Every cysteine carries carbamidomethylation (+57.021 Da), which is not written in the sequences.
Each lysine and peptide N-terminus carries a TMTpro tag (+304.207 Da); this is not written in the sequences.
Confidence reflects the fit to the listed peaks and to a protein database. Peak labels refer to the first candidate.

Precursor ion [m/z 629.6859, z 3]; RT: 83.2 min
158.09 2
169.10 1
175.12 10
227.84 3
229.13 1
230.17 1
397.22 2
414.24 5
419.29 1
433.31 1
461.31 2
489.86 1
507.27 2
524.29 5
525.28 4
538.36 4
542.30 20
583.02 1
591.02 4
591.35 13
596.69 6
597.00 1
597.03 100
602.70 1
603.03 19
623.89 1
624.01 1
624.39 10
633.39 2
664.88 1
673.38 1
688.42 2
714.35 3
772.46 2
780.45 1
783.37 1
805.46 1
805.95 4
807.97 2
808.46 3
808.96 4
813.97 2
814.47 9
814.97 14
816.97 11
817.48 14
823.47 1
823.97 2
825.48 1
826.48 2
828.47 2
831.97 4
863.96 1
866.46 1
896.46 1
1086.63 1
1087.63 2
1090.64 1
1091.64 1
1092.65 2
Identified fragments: [(175.12, "y1 +R"), (414.24, "y4 +PAA"), (542.30, "y5 +Q"), (714.35, "y7 +GD"), (461.31, "b1 +R"), (673.38, "b6++"), (158.09, "y1-NH3"), (229.13, "y2-NH3"), (397.22, "y4-NH3"), (525.28, "y5-NH3"), (783.37, "y8-H3PO4"), (896.46, "y9-H3PO4"), (664.88, "y10-H3PO4++"), (538.36, "b4-H3PO4++"), (624.39, "b6-H3PO4++"), (688.42, "b7-H3PO4++"), (772.46, "b9-H3PO4++"), (807.97, "b10-H3PO4++"), (433.31, "a1"), (597.03, "p-H3PO4+++"), (624.01, "p-NH3+++"), (169.10, "internal PA")]
Plausible peptides: {"RKLS(+79.97)GDQPAAR": 0.99}
Mass error: -1.4 ppm | Explained intensity: 55% | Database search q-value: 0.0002 | From protein: Treacle protein (TCOF1, Q13428) | Species: Homo sapiens | Precursor neutral mass: 1886.036 Da | Order not shown by the fragments: K2-S4, G5-D6, P8-A10

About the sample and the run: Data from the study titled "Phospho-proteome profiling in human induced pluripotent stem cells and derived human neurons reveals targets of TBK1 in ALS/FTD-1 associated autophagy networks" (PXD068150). The sample is from Homo sapiens. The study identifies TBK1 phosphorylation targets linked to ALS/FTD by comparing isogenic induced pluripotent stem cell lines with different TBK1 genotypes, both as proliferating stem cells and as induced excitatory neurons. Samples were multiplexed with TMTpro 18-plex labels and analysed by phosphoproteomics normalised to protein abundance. Recorded for this sample: method: TMTpro 18-plex, Orbitrap HCD MS2. Enzyme: trypsin. Ion dissociation was performed by HCD.